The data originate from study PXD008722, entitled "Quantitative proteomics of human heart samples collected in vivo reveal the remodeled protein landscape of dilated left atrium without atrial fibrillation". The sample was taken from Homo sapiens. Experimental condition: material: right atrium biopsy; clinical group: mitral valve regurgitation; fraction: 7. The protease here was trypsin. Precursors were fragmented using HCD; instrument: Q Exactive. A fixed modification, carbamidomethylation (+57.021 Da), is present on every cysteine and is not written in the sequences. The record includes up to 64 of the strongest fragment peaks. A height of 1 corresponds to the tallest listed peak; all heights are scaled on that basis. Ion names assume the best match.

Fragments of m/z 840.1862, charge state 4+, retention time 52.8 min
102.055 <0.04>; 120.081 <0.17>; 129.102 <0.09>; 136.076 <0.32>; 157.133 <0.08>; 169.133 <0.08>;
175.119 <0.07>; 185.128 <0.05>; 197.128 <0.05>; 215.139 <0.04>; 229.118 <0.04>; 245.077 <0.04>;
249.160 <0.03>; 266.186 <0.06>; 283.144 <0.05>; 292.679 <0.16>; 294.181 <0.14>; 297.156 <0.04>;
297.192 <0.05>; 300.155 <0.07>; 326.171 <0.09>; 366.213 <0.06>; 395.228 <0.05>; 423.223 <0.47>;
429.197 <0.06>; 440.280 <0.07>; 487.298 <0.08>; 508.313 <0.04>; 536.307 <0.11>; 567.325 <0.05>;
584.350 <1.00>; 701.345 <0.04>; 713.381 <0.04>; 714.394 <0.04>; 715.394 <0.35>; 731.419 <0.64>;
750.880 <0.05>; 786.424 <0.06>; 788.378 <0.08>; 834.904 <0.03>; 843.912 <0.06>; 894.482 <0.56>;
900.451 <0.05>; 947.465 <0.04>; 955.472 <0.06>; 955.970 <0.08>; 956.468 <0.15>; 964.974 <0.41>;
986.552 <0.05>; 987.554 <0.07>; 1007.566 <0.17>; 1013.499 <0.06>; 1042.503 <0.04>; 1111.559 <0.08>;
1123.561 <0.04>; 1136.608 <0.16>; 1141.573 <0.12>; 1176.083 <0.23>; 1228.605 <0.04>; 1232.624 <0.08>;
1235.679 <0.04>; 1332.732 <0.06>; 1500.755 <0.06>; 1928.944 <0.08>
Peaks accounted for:
584.350: y(5)
731.419: y(6)
894.482: y(7)
423.223: int(EPPV)
964.974: b(18)(2+)
715.394: y(12)(2+)
136.076: imm Y
1176.083: b(22)(2+)
120.081: imm F
1007.566: y(8)
1136.608: y(9)
292.679: y(5)(2+)
956.468: b(18)-17(2+)
294.181: int(PPV)
1141.573: b(11)
536.307: int(PPVEL)
326.171: int(PVE)
1111.559: b(21)(2+)
157.133: a(2)
1928.944: b(18)
487.298: y(4)
955.970: b(18)-18(2+)
1232.624: b(23)(2+)
169.133: int(PV-28)
300.155: b(3)
175.119: y(1)
1013.499: b(19)(2+)
366.213: y(6)(2+)
1332.732: y(11)
955.472: b(9)
843.912: b(16)(2+)
429.197: b(4)
567.325: y(5)-17
197.128: int(PV)
185.128: b(2)
297.192: int(PAK)
900.451: b(17)(2+)
245.077: int(DE)
1228.605: b(12)
102.055: imm E
297.156: int(PAQ)
215.139: int(TL)
1235.679: y(10)
229.118: int(LD)
714.394: y(6)-17
1042.503: b(10)
1123.561: b(11)-18
834.904: b(16)-18(2+)
ID: ALDEPAKTESVSKDNTLEPPVELYFPAQLR
Confidence in the match: 99%
Runners-up: none found
Modified residues: none | Molecular formula: C150H237N37O50 | Matched intensity: 89% | Backbone bonds with an ion: 19 of 29 | Protein: Muscular LMNA-interacting protein (MLIP, Q5VWP3) | Organism: Homo sapiens | Residues the ladder does not order: A1-L2, P5-E9, K13-T16, A27-L29